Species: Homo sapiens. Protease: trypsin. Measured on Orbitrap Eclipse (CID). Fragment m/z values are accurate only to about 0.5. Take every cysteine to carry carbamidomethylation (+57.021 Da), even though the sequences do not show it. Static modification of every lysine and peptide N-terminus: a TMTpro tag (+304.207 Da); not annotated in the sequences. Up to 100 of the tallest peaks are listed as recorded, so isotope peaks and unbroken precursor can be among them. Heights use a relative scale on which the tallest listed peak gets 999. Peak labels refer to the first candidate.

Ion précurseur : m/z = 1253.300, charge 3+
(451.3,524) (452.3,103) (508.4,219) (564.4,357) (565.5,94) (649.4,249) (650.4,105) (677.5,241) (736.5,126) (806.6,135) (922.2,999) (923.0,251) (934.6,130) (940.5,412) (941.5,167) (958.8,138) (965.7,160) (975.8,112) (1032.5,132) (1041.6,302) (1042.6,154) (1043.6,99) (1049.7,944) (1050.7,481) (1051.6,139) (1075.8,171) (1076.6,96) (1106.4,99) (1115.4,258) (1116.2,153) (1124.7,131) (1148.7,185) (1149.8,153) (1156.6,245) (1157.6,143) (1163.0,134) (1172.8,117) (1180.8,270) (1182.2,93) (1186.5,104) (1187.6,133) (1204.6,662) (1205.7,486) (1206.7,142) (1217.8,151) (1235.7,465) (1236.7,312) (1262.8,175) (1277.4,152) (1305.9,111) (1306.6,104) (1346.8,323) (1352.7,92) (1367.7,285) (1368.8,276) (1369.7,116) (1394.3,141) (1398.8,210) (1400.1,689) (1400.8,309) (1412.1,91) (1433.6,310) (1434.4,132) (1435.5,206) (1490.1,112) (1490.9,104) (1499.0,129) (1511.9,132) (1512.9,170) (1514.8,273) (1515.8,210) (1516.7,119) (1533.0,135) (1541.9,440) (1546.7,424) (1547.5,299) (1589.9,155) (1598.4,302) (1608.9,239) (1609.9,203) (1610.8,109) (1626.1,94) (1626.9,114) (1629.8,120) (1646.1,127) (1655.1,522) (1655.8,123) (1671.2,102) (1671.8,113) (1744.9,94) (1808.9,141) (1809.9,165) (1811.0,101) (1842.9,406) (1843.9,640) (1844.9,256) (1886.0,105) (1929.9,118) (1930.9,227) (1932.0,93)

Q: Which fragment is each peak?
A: y6+ 1049.7; b7+ 1204.6; y1+ 451.3; b7+ isotope 1205.7; y6+ isotope 1050.7; y8+ 1235.7; b5+ 940.5; b12+ 1842.9; y2+ 564.4; y8+ isotope 1236.7; b6+ 1041.6; b8+ 1367.7; b8+ isotope 1368.8; b9+ 1514.8; b17++ 1180.8; y3+ 677.5; b9+ isotope 1515.8; y9+ 1398.8; y7+ 1148.7; b5+ isotope 941.5; b13++ 965.7; b6+ isotope 1042.6; y7+ isotope 1149.8; y8-H2O+ 1217.8; y14++ 958.8; y4+ 806.6; y10+ 1511.9; y5+ 934.6; y25++ 1646.1; b10+ 1629.8; b13+ 1929.9; b19++ 1305.9; y1+ isotope 452.3; y2+ isotope 565.5

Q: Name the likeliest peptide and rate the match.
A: YMNNITYYFDNVSSTELYSVDQELLK (confidence 0.99)

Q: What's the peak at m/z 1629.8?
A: The signal at m/z 1629.8 corresponds to b10+, namely the first 10 residues (YMNNITYYFD), charge 1+.

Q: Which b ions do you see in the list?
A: b5, b6, b7, b8, b9, b10, b12, b13, b17 and b19.

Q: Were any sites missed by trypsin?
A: No.